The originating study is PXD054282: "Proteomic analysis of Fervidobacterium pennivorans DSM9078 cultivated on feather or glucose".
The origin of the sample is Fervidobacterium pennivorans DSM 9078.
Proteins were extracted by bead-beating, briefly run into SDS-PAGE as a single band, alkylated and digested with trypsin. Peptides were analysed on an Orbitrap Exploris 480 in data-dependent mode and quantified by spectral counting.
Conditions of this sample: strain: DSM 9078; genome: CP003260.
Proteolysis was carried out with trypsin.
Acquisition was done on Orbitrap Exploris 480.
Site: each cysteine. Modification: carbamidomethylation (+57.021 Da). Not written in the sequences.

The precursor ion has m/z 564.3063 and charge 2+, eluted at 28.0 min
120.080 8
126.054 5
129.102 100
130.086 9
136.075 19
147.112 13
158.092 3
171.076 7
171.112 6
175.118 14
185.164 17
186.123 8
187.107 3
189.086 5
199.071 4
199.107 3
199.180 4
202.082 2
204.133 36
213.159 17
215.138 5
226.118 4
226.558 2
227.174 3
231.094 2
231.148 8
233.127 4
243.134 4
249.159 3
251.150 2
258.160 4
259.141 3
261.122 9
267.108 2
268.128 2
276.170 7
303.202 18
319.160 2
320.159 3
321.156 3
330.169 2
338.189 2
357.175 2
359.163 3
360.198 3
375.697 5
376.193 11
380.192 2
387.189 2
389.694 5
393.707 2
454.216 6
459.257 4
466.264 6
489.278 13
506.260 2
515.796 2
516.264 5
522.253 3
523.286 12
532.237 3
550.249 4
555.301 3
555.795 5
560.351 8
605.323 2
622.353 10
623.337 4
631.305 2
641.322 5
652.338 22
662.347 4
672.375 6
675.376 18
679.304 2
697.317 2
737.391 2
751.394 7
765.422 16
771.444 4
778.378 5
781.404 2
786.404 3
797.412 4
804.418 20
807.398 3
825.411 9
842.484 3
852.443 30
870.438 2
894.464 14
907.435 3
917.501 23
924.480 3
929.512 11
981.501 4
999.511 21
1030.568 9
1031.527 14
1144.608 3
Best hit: KFTEVGYVGK
Chance of being right: 0.99
Modified residues: none; Bonds covered: 9 of 9; Specificity: one end was not made by the enzyme; Residues the ladder does not order: none
Peak annotations:
120.080 F immonium
129.102 y(1)-H2O
130.086 y(1)-NH3
136.075 Y immonium
147.112 y(1)
186.123 y(2)-H2O
187.107 y(2)-NH3
204.133 y(2)
258.160 b(2)-H2O
259.141 b(2)-NH3
276.170 b(2)
303.202 y(3)
320.159 internal VGY
387.189 internal TEVG
466.264 y(4)
506.260 b(4)
523.286 y(5)
555.301 parent-H2O^2+
555.795 parent-NH3^2+
605.323 b(5)
622.353 y(6)
662.347 b(6)
751.394 y(7)
797.412 a(7)
807.398 b(7)-H2O
825.411 b(7)
852.443 y(8)
924.480 b(8)
981.501 b(9)
999.511 y(9)